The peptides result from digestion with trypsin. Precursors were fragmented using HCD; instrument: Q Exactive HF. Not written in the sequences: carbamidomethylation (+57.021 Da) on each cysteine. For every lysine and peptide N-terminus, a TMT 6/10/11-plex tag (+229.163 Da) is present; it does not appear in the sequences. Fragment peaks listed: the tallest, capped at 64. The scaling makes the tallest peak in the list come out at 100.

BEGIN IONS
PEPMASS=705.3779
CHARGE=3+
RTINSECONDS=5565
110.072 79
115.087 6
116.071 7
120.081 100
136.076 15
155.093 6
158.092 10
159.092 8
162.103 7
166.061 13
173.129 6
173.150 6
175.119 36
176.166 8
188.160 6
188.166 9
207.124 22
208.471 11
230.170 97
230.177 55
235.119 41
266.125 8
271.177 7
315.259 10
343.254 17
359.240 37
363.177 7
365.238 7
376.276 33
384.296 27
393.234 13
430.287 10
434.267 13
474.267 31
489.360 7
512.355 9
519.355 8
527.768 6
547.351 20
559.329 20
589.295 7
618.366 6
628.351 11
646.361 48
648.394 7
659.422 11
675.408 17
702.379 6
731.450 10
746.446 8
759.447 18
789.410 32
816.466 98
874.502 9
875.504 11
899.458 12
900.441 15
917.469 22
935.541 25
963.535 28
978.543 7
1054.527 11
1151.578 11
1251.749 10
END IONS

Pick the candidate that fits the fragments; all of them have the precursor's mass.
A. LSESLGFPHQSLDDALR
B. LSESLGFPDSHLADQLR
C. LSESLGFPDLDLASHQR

A = LSESLGFPHQSLDDALR. Ion types: b and y; matched: 17 for A, 11 for B and 11 for C.

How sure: high
Interpreted peaks:
110.072  imm. H
120.081  imm. F
158.092  y1-NH3
175.119  y1
207.124  PH-CO internal
230.170  whole tag
235.119  PH internal
266.125  HQ internal
271.177  y2-NH3
315.259  a1
343.254  b1
359.240  y3
363.177  PHQ internal
430.287  b2
474.267  y4
527.768  y9++
559.329  b3
589.295  y5
618.366  a4
628.351  b4-H2O
646.361  b4
702.379  y6
731.450  a5
759.447  b5
789.410  y7
816.466  b6
899.458  y8-H2O
900.441  y8-NH3
917.469  y8
935.541  a7
963.535  b7
1054.527  y9
1151.578  y10